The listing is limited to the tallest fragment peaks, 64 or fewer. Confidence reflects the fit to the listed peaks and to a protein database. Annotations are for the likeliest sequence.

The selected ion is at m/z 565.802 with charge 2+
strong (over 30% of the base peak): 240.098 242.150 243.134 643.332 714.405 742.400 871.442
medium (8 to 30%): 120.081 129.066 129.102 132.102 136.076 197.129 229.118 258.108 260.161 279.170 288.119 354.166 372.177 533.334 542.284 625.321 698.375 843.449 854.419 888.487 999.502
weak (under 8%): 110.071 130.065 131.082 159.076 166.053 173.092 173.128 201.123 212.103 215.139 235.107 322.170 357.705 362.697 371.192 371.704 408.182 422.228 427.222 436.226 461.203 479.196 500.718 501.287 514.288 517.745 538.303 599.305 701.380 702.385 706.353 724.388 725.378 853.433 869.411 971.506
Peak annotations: 132.102 (y1), 173.128 (int. TV-28), 201.123 (int. TV), 229.118 (int. VE), 240.098 (int. EQ-18), 242.150 (y2-18), 243.134 (y2-17), 258.108 (int. EQ), 260.161 (y2), 322.170 (b5^2), 362.697 (b6-18^2), 371.192 (y3-18), 371.704 (b6^2), 372.177 (y3-17), 427.222 (b7-18^2), 436.226 (b7^2), 514.288 (a4), 542.284 (b4), 625.321 (b5-18), 643.332 (b5), 714.405 (a6), 724.388 (b6-18), 725.378 (b6-17), 742.400 (b6), 843.449 (a7), 853.433 (b7-18), 854.419 (b7-17), 871.442 (b7), 971.506 (a8), 999.502 (b8)
What it could be:
1) QRAWTVEQL, 99%
Monoisotopic mass: 1129.5880 Da
Share of listed intensity explained: 69%
Bonds covered: 5 of 8
Stretches of unproven order: Q1-W4

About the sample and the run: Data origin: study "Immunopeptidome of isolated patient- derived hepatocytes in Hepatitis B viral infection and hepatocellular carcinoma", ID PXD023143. The sample was sourced from Homo sapiens. Recorded for this sample: extract: HLA-I bound peptides (immunoprecipitation). Digestion: none; peptides measured without protease treatment. Instrument used: Orbitrap Fusion Lumos. Fragmentation used: HCD.